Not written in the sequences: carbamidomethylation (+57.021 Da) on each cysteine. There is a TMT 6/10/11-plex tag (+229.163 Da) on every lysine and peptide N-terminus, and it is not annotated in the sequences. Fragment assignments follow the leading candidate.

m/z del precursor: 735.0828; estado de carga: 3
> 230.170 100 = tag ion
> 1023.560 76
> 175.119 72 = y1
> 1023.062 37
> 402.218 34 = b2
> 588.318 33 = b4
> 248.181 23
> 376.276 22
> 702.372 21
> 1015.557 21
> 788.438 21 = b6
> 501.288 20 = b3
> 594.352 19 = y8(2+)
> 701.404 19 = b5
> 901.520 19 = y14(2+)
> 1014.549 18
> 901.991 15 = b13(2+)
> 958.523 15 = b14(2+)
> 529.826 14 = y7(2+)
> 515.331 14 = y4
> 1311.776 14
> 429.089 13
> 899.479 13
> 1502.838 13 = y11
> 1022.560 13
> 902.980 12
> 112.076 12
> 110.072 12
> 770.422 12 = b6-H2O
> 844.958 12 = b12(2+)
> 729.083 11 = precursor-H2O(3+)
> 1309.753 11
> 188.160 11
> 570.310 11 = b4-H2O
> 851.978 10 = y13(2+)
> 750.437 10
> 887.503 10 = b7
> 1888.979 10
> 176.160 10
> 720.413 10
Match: GDVSISVEEGKENLLR 99%
Modified residues: only the fixed ones
Chemical formula: C89[13C]8H165N23[15N]2O32
Error: +0.2 ppm
Intensity explained: 56%
Order not fixed by the main ion series: G1-D2, G10-E12

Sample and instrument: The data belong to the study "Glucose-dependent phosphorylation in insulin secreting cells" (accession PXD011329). organism=Rattus norvegicus. Protease for the digest: trypsin. Tandem mass spectra were obtained on LTQ Orbitrap Elite.